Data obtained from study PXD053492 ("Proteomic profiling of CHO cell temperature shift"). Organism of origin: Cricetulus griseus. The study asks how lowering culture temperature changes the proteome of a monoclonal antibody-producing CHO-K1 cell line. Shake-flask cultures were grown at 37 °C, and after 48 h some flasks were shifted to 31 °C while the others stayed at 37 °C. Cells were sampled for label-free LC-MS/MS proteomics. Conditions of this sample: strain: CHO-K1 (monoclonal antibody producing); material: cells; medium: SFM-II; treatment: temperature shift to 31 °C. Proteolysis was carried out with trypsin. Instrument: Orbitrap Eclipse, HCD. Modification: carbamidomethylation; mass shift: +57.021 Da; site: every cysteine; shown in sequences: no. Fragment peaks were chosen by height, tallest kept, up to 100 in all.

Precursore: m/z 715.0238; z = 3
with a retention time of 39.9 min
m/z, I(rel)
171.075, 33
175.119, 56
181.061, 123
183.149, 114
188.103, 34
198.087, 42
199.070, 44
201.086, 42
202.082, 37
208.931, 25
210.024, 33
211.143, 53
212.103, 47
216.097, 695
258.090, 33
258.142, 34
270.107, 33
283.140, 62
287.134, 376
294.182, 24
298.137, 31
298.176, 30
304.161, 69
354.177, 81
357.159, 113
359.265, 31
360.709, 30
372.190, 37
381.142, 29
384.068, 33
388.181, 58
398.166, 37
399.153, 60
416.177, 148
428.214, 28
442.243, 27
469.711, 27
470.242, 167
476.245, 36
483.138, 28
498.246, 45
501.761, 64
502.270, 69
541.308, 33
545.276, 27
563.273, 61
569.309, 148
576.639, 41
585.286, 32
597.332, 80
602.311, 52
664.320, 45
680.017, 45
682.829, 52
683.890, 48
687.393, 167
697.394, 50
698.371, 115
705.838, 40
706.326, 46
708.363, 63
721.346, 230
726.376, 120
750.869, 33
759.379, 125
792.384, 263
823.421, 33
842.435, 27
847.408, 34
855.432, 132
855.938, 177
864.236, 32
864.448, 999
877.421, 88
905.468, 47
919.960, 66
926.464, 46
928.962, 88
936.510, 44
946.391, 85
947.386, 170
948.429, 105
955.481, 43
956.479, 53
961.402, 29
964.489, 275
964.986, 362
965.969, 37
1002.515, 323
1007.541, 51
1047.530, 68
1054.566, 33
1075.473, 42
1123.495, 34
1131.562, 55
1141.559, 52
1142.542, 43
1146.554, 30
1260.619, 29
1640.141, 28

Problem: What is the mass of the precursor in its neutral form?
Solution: First m/z − 1.00728, then × 3: 2142.050 Da.

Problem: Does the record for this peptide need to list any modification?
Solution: No modification to report.

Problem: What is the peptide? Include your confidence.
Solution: SQAEPLSGNKEPLAGTSSNQK
Probability correct: 99%
Runners-up: none

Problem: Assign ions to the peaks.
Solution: y17++ (864.448) | b2+ (216.097) | b3+ (287.134) | y19++ isotope (964.986) | y10+ (1002.515) | y19++ (964.489) | y8+ (792.384) | y7+ (721.346) | y17-NH3++ (855.938) | b4+ (416.177) | y15++ (759.379) | internal PL-CO (183.149) | y18++ (928.962) | internal PLSGNK (597.332) | y18-H2O++ (919.960) | y10++ (501.761) | y5+ (563.273) | b4-NH3+ (399.153) | y8-NH3++ (388.181) | y11+ (1131.562) | internal PL (211.143) | y9+ (905.468) | y6+ (664.320) | b10-NH3++ (498.246) | b2-NH3+ (199.070) | y19-H2O++ (955.481) | internal AE (201.086) | b2-H2O+ (198.087) | y3-NH3+ (372.190) | b4-H2O+ (398.166) | internal SN (202.082) | y4+ (476.245) | a2+ (188.103) | y2-NH3+ (258.142) | b3-NH3+ (270.107) | y15-NH3++ (750.869) | internal AEP (298.137) | internal PLS (298.176)